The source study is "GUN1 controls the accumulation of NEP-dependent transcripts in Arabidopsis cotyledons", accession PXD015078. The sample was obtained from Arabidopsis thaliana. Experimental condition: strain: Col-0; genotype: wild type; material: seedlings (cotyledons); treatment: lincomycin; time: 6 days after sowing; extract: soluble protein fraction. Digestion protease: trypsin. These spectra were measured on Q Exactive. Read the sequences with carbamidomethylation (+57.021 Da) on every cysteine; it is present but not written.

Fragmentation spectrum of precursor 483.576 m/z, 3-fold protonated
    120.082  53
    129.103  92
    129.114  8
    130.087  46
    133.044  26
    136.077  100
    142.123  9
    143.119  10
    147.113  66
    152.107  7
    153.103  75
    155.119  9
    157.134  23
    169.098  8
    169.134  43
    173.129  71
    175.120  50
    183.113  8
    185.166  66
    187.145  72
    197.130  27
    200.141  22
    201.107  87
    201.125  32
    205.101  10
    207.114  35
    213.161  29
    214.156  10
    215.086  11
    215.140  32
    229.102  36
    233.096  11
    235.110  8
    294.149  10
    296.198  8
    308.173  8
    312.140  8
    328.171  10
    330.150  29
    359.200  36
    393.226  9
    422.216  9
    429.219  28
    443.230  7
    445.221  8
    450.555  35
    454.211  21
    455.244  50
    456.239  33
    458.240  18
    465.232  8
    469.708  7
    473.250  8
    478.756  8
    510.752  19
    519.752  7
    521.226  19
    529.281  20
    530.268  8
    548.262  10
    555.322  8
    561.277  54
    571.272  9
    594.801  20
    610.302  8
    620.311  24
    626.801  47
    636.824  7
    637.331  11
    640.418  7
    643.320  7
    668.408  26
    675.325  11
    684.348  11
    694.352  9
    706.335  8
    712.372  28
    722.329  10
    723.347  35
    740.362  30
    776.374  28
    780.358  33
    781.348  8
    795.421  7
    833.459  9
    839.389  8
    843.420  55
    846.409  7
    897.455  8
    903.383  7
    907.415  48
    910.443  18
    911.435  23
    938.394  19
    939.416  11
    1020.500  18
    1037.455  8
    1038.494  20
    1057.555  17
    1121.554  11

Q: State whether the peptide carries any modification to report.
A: Yes. Modification entry: oxidation on M8.

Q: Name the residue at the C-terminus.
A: K = lysine.

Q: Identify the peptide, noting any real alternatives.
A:
1. VPMTIMNM[+15.9949]RPDK [confident, 98%]

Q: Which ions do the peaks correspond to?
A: {"129.103": "y1-H2O", "129.114": "immonium R", "130.087": "y1-NH3", "147.113": "y1", "169.134": "a2", "197.130": "b2", "312.140": "internal PMT-H2O", "328.171": "b3", "330.150": "internal PMT", "429.219": "b4", "450.555": "y11^3", "454.211": "y7^2", "478.756": "y8-CH4SO^2", "510.752": "y8^2", "529.281": "y9-CH4SO^2", "561.277": "y9^2", "594.801": "y10-CH4SO^2", "626.801": "y10^2", "675.325": "y11^2", "712.372": "y6-CH4SO", "776.374": "y6", "843.420": "y7-CH4SO", "907.415": "y7", "1020.500": "y8", "1057.555": "y9-CH4SO", "1121.554": "y9"}